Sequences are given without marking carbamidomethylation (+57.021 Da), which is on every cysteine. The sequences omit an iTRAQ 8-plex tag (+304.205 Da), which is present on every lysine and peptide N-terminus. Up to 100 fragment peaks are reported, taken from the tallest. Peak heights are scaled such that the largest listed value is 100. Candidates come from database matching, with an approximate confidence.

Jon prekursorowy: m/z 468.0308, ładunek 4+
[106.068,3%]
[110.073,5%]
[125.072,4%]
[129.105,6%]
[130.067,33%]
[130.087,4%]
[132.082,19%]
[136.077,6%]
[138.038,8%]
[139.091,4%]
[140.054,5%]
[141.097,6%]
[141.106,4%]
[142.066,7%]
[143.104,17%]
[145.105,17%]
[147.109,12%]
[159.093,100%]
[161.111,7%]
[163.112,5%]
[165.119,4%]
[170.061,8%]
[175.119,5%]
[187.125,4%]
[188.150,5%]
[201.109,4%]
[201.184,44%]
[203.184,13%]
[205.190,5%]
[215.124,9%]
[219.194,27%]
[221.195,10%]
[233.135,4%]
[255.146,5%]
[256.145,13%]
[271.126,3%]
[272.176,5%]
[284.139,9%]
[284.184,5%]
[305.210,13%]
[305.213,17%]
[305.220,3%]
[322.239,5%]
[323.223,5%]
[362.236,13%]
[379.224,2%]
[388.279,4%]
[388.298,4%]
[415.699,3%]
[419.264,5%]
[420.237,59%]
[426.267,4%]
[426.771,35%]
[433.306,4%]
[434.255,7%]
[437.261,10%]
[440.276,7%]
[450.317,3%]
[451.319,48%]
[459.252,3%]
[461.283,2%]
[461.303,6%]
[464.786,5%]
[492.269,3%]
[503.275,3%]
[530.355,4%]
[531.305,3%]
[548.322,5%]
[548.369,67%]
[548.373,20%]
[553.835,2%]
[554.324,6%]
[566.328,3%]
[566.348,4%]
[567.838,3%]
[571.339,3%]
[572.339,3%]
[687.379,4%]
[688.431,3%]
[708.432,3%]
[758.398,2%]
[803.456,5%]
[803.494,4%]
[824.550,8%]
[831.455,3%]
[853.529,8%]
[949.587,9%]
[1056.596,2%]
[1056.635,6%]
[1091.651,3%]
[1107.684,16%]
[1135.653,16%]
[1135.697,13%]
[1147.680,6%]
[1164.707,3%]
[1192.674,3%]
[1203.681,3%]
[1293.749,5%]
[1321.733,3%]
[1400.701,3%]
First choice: DKPWWPK, very high, 99%
Modified residues: only the fixed ones
Calculated mass: 1868.1077 Da
Precursor mass error: -7.3 ppm
Matched intensity: 38%
Measured neutral mass: 1868.094 Da
Residues whose order the peaks leave open: none
Fragment annotation: imm. W 159.093, cleaved tag 305.210, b1 420.237, b2++ 426.771, y1-H2O 433.306, y1 451.319, y2-H2O 530.355, y2 548.369, a2 824.550, b3 949.587, b4 1135.653, a5 1293.749, b5 1321.733

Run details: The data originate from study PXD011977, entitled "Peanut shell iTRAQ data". The sample material stems from Arachis hypogaea. Sample conditions: run type: fraction series; material: shell; extract: high-pH reversed-phase peptide fraction; itraq channels: mixed treatment conditions. Protease for the digest: trypsin. Recorded on TripleTOF 5600.